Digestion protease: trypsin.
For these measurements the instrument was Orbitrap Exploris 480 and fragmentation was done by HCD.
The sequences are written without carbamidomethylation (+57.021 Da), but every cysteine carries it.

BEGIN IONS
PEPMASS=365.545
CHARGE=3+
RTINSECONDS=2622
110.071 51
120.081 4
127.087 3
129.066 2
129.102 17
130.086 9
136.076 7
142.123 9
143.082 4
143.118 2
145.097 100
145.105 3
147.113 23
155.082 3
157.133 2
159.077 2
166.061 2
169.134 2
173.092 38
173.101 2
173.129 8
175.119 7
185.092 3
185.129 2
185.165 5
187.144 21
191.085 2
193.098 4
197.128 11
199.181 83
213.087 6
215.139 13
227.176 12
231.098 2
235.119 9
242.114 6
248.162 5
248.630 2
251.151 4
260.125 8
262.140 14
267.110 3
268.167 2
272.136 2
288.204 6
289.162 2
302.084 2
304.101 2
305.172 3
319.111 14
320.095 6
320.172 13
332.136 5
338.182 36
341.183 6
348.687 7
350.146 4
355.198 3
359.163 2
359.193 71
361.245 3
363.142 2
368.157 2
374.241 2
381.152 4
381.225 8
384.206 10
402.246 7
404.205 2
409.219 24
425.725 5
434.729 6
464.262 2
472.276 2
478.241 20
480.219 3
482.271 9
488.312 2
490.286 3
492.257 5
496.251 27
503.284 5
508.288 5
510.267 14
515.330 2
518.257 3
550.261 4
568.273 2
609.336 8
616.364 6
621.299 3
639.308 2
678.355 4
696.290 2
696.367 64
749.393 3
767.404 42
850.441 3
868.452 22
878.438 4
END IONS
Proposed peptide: IITASIHPDK
Confidence: confident, 99%
Modifications: none
Formula: C49H83N13O15
Monoisotopic mass: 1093.6132 Da
Share of listed intensity explained: 78%
Measured neutral mass: 1093.613 Da
Order taken from the database: none
Annotated peaks: y1 at 147.113 | y2 at 262.140 | y3 at 359.193 | y4 at 496.251 | y4^2+ at 248.630 | y5 at 609.336 | y5^2+ at 305.172 | y6 at 696.367 | y6^2+ at 348.687 | y7 at 767.404 | y7^2+ at 384.206 | y8 at 868.452 | y8^2+ at 434.729 | b2 at 227.176 | y1-H2O at 129.102 | y1-NH3 at 130.086 | y3-H2O at 341.183 | y4-H2O at 478.241 | y6-H2O at 678.355 | y7-H2O at 749.393 | y8-H2O at 850.441 | y8-H2O^2+ at 425.725 | y9-H2O^2+ at 482.271 | a2 at 199.181 | int. TA-CO at 145.097 | int. TA-H2O at 155.082 | int. AS at 159.077 | int. TA at 173.092 | int. PD-CO at 185.092 | int. IT-CO at 187.144 | int. IT-H2O at 197.128 | int. PD at 213.087 | int. IT at 215.139 | int. HP at 235.119 | int. TAS-H2O at 242.114 | int. IH at 251.151 | int. TAS at 260.125 | int. SIH-H2O at 320.172 | int. SIH at 338.182 | int. HPD at 350.146 | int. ASIH at 409.219 | immonium H at 110.071